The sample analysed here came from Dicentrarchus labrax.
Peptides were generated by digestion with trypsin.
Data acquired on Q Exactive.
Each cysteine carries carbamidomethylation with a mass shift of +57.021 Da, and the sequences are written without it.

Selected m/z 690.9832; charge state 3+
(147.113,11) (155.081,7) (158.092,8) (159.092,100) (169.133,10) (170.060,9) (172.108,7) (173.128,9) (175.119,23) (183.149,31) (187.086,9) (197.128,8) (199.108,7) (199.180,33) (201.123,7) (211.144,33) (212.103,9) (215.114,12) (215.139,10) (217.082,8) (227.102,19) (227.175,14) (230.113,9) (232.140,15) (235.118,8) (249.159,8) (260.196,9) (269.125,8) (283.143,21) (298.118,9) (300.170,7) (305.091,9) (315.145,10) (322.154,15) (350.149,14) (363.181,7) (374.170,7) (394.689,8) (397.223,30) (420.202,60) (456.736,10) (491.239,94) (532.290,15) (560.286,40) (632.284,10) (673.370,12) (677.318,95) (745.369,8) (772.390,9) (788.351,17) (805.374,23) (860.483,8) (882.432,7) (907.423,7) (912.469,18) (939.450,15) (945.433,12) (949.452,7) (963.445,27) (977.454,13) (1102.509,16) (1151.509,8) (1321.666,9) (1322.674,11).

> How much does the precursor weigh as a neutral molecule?
2069.928 Da = 3 × (m/z − 1.00728).

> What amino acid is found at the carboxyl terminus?
R, arginine.

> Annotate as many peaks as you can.
175.12 y1+, 232.14 y2+, 363.18 y3+, 420.20 y4+, 491.24 y5+, 677.32 y6+, 805.37 y7+, 963.45 y9+, 1151.51 y11+, 211.14 b2+, 397.22 b3+, 560.29 b4+, 673.37 b5+, 977.45 b8+, 158.09 y1-NH3+, 215.11 y2-NH3+, 788.35 y7-NH3+, 945.43 y9-H2O+, 183.15 a2+, 532.29 a4+, 212.10 internal TQ-H2O, 230.11 internal TQ, 300.17 internal LW, 305.09 internal CSG, 315.15 internal QW, 322.15 internal WY-CO, 350.15 internal WY, 159.09 imm W

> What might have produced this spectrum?
PLWYICSGMGTQWAGMGR, 0.99